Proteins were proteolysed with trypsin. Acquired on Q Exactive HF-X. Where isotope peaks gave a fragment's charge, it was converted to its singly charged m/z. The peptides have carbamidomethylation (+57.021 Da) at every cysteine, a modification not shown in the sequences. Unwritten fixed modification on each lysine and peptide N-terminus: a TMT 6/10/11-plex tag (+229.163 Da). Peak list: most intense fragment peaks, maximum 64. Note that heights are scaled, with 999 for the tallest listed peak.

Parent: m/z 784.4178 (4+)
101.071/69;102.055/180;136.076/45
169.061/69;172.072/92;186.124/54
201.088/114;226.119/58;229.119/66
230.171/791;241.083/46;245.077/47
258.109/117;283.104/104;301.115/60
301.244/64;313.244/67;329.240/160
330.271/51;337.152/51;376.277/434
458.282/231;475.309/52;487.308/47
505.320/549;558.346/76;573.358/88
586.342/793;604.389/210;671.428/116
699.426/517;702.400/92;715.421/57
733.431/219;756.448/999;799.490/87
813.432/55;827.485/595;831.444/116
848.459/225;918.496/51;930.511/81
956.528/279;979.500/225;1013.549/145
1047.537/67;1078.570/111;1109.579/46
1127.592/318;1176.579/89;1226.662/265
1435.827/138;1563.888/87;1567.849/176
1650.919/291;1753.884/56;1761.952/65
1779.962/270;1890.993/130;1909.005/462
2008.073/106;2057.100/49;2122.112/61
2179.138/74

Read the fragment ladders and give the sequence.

A neutral mass of 3133.642 Da follows from the precursor at m/z 784.4178 with charge 4+.

y ions: C-terminus first, starting mass water plus a proton (19.018):
y1 376.277: +357.259 = K(+229.16)
y2 505.320: +129.043 = E
y3 604.389: +99.069 = V
y4 733.431: +129.042 = E
y5 848.459: +115.028 = D
y6 979.500: +131.041 = M
y7 1078.570: +99.070 = V
y8 1435.827: +357.257 = K(+229.16)
y9 1563.888: +128.061 = Q
y10 1650.919: +87.031 = S
y11 1779.962: +129.043 = E
y12 1909.005: +129.043 = E
y13 2008.073: +99.068 = V
y14 2122.112: +114.039 = N
y15 2179.138: +57.026 = G
From the last y ion to the whole peptide (MH+): 955.51 = a stretch of undetermined residues

The b ions, taken from the N-terminus, build up from a proton (1.007):
b1 329.240: +328.233 = V with the terminal +229.16
b2 458.282: +129.042 = E
b3 586.342: +128.060 = Q
b4 699.426: +113.084 = L/I
b5 756.448: +57.022 = G
b6 827.485: +71.037 = A
b7 956.528: +129.043 = E
b8 1013.549: +57.021 = G
b9 1127.592: +114.043 = N
b10 1226.662: +99.070 = V
b? 2057.100: +830.438 = a stretch of undetermined residues

Spectrum assigned to VEQLGAEGNVEESQKVMDEVEK (calc. 3133.642 Da). These steps cannot tell L from I.

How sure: 99%
Peak identities:
101.071,imm Q
102.055,imm E
172.072,internal GN
201.088,internal AE
229.119,internal VE
230.171,tag ion
245.077,internal DE
258.109,internal EQ
283.104,internal EGN-H2O
301.115,internal EGN
301.244,a1
329.240,b1
376.277,y1
458.282,b2
487.308,y2-H2O
505.320,y2
558.346,a3
573.358,internal SQK
586.342,b3
604.389,y3
671.428,a4
699.426,b4
702.400,internal ESQK
715.421,y4-H2O
733.431,y4
756.448,b5
799.490,a6
827.485,b6
848.459,y5
956.528,b7
979.500,y6
1013.549,b8
1078.570,y7
1109.579,b9-H2O
1127.592,b9
1226.662,b10
1435.827,y8
1563.888,y9
1650.919,y10
1761.952,y11-H2O
1779.962,y11
1890.993,y12-H2O
1909.005,y12
2008.073,y13
2057.100,b15
2122.112,y14
2179.138,y15